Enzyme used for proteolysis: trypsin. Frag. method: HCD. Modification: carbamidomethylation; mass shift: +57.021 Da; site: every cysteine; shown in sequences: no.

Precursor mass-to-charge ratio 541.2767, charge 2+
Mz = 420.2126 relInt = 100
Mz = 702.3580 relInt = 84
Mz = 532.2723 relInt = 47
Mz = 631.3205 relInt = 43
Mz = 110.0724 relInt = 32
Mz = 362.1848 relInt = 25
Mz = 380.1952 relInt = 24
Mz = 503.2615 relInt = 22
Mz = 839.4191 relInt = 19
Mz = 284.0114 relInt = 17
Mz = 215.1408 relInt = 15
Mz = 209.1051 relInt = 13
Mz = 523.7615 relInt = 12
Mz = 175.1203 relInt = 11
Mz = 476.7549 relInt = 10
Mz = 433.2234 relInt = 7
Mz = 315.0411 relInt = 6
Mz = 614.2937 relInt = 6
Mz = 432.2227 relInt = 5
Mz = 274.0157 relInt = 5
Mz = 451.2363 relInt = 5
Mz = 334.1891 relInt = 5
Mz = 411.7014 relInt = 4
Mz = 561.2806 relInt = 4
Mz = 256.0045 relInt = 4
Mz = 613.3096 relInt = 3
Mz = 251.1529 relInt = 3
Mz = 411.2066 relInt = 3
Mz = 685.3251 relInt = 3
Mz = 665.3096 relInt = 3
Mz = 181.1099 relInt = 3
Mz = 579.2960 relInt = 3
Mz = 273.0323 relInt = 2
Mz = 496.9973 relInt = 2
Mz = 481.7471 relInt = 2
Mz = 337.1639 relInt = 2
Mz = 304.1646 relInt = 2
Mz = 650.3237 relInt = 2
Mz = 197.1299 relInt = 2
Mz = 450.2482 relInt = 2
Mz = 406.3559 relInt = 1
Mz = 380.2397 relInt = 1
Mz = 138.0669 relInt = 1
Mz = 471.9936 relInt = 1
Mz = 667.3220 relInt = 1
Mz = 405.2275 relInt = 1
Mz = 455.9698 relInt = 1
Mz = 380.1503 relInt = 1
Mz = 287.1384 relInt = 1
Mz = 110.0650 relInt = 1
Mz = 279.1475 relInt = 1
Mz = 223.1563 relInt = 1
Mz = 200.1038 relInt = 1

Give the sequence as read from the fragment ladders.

Precursor at m/z 541.2767 and 2+, hence neutral mass 1080.539 Da.

y series read C-terminus first; origin at water plus a proton (19.018):
y1 175.1203: +156.1025 = R
y2 304.1646: +129.0443 = E
y3 432.2227: +128.0581 = Q
y4 503.2615: +71.0388 = A
y5 631.3205: +128.0590 = Q
y6 702.3580: +71.0375 = A
y7 839.4191: +137.0611 = H
Delta (MH+ - last y): 242.13 = a gap (could be E + L/I, or K + N, in either order)

b ions read from the N-terminal end; the starting point is a proton (1.007):
b? 380.1952: +379.1879 = a gap, not read here
b? 451.2363: +71.0411 = A
b? 579.2960: +128.0597 = Q

Result: {242.13}HAQAQER, incomplete where a mass is shown.

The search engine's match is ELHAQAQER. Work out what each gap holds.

242.13 Da is EL, whose residues add up to 242.127.
The peptide's calculated mass is 1080.531 Da.

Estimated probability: 99%
Fragment annotation:
- 175.1203: y1
- 304.1646: y2
- 432.2227: y3
- 503.2615: y4
- 631.3205: y5
- 702.3580: y6
- 839.4191: y7
- 420.2126: y7++
- 476.7549: y8++
- 380.1952: b3
- 451.2363: b4
- 579.2960: b5
- 287.1384: y2-NH3
- 613.3096: y5-H2O
- 614.2937: y5-NH3
- 685.3251: y6-NH3
- 411.2066: y7-H2O++
- 411.7014: y7-NH3++
- 362.1848: b3-H2O
- 433.2234: b4-H2O
- 561.2806: b5-H2O
- 215.1408: a2
- 532.2723: precursor-H2O++
- 181.1099: internal HA-CO
- 200.1038: internal AQ
- 209.1051: internal HA
- 223.1563: internal LH-CO
- 251.1529: internal LH
- 337.1639: internal HAQ
- 450.2482: internal LHAQ
- 110.0724: imm. H